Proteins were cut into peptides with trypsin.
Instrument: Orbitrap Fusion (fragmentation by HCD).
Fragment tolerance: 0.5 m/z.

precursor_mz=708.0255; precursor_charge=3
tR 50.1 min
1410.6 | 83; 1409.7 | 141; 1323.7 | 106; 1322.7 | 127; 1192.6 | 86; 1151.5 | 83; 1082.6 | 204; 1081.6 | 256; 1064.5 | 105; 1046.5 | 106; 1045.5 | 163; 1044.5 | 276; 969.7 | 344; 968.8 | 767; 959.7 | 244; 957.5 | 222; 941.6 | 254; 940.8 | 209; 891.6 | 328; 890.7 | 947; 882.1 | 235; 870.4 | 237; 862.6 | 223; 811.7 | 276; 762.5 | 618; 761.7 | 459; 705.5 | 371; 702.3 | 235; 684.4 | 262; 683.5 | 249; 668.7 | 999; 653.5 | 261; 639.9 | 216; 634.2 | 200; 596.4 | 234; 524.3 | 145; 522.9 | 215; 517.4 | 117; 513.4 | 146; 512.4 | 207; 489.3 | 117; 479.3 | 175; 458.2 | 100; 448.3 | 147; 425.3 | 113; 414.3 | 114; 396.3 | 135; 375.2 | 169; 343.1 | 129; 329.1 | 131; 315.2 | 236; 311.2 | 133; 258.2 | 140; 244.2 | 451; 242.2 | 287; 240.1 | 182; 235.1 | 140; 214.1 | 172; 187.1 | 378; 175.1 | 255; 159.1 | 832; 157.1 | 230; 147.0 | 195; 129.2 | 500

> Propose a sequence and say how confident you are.
SVGVGTVLSGNSEFDRPCAVK
Conf.: 99%

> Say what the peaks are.
y1-18 (129.2) | y1 (147.0) | a2 (159.1) | b2 (187.1) | b3 (244.2) | a4 (315.2) | b4 (343.1) | y5 (517.4) | precursor-18(3+) (702.3) | y13(2+) (705.5) | y14(2+) (761.7) | y15(2+) (811.7) | y17(2+) (890.7) | y19(2+) (968.8) | y9 (1064.5) | y10 (1151.5) | y12 (1322.7) | y12 isotope (1323.7) | y13 (1409.7) | y13 isotope (1410.6)